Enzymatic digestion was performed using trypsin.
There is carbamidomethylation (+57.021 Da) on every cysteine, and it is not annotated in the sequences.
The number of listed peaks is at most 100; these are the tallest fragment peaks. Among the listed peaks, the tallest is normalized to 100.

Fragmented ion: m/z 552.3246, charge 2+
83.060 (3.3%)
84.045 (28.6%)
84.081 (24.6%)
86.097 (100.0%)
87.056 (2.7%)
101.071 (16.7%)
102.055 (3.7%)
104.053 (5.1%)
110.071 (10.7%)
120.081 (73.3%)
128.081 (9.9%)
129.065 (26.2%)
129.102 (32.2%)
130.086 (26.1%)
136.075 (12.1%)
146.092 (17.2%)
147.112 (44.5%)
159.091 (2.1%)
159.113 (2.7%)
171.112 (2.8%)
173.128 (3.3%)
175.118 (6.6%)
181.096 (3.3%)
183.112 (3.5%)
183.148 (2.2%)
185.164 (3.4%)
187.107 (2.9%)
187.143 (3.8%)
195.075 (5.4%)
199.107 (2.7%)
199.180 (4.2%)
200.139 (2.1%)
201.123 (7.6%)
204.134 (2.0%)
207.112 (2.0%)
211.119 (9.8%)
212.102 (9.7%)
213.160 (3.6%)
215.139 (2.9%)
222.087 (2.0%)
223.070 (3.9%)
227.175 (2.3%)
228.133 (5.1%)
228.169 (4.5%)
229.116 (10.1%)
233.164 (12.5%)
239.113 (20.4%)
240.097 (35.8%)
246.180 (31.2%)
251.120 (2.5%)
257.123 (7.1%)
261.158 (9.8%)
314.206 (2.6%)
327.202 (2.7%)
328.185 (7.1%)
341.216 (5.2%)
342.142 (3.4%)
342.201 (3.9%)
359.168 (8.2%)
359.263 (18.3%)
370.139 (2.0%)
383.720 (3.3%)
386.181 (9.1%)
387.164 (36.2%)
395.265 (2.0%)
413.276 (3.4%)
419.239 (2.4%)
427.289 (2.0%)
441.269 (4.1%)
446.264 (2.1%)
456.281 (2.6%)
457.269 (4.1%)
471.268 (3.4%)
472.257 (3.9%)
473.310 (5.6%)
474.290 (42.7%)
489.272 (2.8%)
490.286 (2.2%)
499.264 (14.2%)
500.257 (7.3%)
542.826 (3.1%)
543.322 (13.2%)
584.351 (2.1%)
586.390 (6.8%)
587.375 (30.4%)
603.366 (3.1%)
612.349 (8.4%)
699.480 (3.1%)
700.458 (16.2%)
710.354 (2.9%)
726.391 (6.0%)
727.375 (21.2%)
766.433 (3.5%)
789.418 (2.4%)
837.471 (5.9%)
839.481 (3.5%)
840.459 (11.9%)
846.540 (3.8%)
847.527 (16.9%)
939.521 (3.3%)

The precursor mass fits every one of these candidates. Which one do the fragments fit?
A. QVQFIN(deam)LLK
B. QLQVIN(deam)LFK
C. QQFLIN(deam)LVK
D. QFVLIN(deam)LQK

C, i.e. QQFLIN(deam)LVK. For the b and y ions, the match counts are 2 for A, 1 for B, 8 for C and 1 for D.

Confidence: near certain
Identified fragments: immonium L/I (86.097), immonium F (120.081), y1 (147.112), y4 (474.290), b3-17 (387.164), b2-17 (240.097), y1-18 (129.102), y2 (246.180), y5 (587.375), immonium Q-17 (84.045), y1-17 (130.086), immonium K-17 (84.081), b6-18 (727.375), b2-18 (239.113), y3 (359.263), y7 (847.527), a1 (101.071), y6 (700.458), b4-18 (499.264), p-18(2+) (543.322), internal FL-28 (233.164), b7-18 (840.459), internal IN(deam) (229.116), internal FL (261.158), b3-18 (386.181), b5-18 (612.349), internal IN(deam)-28 (201.123), b2 (257.123), internal N(deam)LV (328.185), y2-18 (228.169), internal LI-28 (199.180), internal IN(deam)LV (441.269), internal LIN(deam) (342.201), internal LV (213.160), internal LV-28 (185.164), b8-18 (939.521), internal FLIN(deam) (489.272), y4-18 (456.281), internal LI (227.175)